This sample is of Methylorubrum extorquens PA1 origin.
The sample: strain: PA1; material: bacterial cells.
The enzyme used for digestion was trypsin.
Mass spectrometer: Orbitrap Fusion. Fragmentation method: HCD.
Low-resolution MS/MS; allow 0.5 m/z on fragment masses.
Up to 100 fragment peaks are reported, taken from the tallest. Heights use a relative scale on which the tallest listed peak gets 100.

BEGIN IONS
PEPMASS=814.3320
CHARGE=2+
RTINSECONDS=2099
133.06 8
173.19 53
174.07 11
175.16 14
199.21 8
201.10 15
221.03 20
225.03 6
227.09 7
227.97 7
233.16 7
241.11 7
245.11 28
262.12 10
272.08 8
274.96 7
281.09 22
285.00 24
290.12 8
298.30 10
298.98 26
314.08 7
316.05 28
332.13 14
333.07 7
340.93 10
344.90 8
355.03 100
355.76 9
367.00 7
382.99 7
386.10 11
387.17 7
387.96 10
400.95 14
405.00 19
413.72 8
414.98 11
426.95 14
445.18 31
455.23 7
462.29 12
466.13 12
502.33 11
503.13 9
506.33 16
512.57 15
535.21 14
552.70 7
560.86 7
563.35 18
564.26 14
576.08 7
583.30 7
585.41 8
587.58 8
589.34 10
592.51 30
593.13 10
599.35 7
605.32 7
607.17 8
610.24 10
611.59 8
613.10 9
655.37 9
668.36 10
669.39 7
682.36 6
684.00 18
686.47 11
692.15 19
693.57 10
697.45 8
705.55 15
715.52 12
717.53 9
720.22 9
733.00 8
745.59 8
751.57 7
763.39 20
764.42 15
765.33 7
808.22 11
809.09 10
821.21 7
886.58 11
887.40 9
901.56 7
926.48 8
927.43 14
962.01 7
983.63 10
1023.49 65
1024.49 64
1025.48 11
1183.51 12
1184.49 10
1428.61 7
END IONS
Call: SIDEC(cam)PYAEGSEDR
Estimated probability: 99%
Formula: C65H98N18O29S; Calculated mass: 1626.6468 Da; Bond coverage: 11 of 13; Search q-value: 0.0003; Residues the ladder does not order: S1-I2, S11-E12
Marked peaks: [(173.19, "a(2)"), (175.16, "y(1)"), (201.10, "b(2)"), (272.08, "y(2)-H2O"), (290.12, "y(2)"), (298.30, "b(3)-H2O"), (316.05, "b(3)"), (445.18, "b(4)"), (506.33, "y(4)"), (512.57, "y(9)++"), (563.35, "y(5)"), (592.51, "y(10)++"), (605.32, "b(5)"), (692.15, "y(6)"), (763.39, "y(7)"), (926.48, "y(8)"), (1023.49, "y(9)"), (1183.51, "y(10)"), (1184.49, "y(10) iso1")]